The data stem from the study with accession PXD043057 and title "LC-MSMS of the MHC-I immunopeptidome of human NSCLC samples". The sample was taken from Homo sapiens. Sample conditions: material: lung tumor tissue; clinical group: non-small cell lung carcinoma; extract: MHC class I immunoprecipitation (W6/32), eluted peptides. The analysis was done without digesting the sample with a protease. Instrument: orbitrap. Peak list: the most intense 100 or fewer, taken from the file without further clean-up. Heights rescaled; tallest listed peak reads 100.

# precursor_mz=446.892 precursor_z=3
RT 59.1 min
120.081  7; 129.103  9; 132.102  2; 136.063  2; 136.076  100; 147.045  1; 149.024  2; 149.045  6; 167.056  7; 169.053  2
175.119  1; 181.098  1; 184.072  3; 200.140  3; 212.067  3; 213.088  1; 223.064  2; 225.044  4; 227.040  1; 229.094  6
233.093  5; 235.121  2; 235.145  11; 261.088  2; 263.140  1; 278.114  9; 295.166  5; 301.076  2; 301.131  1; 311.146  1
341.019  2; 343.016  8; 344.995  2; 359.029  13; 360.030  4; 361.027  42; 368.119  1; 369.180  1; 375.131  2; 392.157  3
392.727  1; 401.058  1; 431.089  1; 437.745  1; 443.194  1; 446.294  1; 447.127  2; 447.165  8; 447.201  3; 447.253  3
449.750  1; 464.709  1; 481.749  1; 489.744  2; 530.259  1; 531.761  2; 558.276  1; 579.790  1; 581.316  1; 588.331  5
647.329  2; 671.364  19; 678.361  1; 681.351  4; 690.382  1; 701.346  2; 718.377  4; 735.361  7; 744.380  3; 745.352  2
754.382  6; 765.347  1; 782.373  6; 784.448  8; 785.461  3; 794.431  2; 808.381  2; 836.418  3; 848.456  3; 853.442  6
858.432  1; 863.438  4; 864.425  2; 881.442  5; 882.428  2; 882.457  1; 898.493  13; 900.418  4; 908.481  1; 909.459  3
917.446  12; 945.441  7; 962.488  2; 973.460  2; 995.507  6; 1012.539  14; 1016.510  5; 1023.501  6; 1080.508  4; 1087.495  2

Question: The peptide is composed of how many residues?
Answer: Length: 10 residues.

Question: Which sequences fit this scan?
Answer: VYNNIM(ox)RHYL
Estimated probability: 0.99

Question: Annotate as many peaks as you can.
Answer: 132.10: y1 | 136.08: Imm-Y | 235.15: a2 | 263.14: b2 | 295.17: y2 | 392.16: int YNN | 449.75: y7-64^2 | 481.75: y7^2 | 530.26: y8-17^2 | 588.33: y4 | 671.36: y5-64 | 735.36: y5 | 784.45: y6-64 | 848.46: y6 | 898.49: y7-64 | 962.49: y7 | 1012.54: y8-64